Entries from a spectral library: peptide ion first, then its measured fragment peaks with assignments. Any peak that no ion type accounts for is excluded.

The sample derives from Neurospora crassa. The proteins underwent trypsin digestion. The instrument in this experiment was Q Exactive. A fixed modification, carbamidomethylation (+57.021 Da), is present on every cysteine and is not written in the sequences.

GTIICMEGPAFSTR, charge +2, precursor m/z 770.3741
120.081 : 45.47 Imm-F, 133.043 : 18.31 Imm-C(cam), 158.093 : 17.95 y(1)-NH3, 175.120 : 62.45 y(1), 244.167 : 39.89 a(3), 254.150 : 100.00 b(3)-H2O
272.161 : 23.59 b(3), 363.201 : 20.53 y(3), 678.359 : 33.32 y(6), 735.380 : 93.58 y(7), 864.423 : 58.61 y(8), 995.463 : 65.15 y(9)
1155.496 : 71.69 y(10), 1268.574 : 18.81 y(11)
Confidence: high, 90%